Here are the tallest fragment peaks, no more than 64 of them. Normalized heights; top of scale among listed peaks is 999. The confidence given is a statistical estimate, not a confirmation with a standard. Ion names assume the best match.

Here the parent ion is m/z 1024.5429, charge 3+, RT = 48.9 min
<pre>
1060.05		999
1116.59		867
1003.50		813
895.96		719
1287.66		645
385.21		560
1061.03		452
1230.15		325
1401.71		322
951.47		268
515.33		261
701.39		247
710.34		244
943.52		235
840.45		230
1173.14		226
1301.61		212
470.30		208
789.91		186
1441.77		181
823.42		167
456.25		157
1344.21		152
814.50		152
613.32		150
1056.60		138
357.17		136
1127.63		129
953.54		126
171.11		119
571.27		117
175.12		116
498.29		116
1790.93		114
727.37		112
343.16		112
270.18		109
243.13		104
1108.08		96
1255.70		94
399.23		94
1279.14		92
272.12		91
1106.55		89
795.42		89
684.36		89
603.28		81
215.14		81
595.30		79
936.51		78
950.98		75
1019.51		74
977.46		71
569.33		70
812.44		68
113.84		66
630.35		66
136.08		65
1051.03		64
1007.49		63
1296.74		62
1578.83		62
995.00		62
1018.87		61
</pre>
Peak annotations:
y_1 +R	175.12
y_4 +NLI	515.33
y_5 +D	630.35
y_6 +A	701.39
y_8 +EI	943.52
y_9 +L	1056.60
y_10 +A	1127.63
y_11 +Q	1255.70
y_13 +GE	1441.77
y_14 +H	1578.83
y_14²⁺	789.91
y_16 +PD	1790.93
y_16²⁺	895.96
y_18²⁺ +SQ	1003.50
y_19²⁺ +I	1060.05
y_20²⁺ +I	1116.59
y_21²⁺ +L	1173.14
y_22²⁺ +N	1230.15
y_23²⁺ +D	1287.66
y_24²⁺ +I	1344.21
y_25²⁺ +D	1401.71
b_2 +LG	171.11
b_3 +V	270.18
b_4 +D	385.21
b_5 +I	498.29
b_6 +D	613.32
b_7 +N	727.37
b_8 +L	840.45
b_9 +I	953.54
b_24²⁺	1279.14
y_6-NH3	684.36
y_7-NH3²⁺	399.23
y_17-H2O²⁺	950.98
y_17-NH3²⁺	951.47
y_18-NH3²⁺	995.00
y_19-H2O²⁺	1051.03
y_20-NH3²⁺	1108.08
b_6-H2O	595.30
b_7-NH3	710.34
b_8-NH3	823.42
b_9-NH3	936.51
a_5	470.30
parent-NH3³⁺	1018.87
int LE-CO	215.14
int LE	243.13
int GVD	272.12
int IDN	343.16
int IDNL	456.25
Rank 1: LGVDIDNLIISQPDHGEQALEIADNLIR
ID confidence: high
Modifications: none; Calculated monoisotopic mass: 3070.5935 Da; Precursor error: +4.4 ppm; Taxon: Cellulophaga lytica

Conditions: Species in the dataset: Cellulophaga lytica and Pseudosulfitobacter pseudonitzschiae. Sample details: material: cells from agar colonies; medium: RMAR agar (1.2% agar). Digest: trypsin. Instrument: Orbitrap Exploris 480, HCD.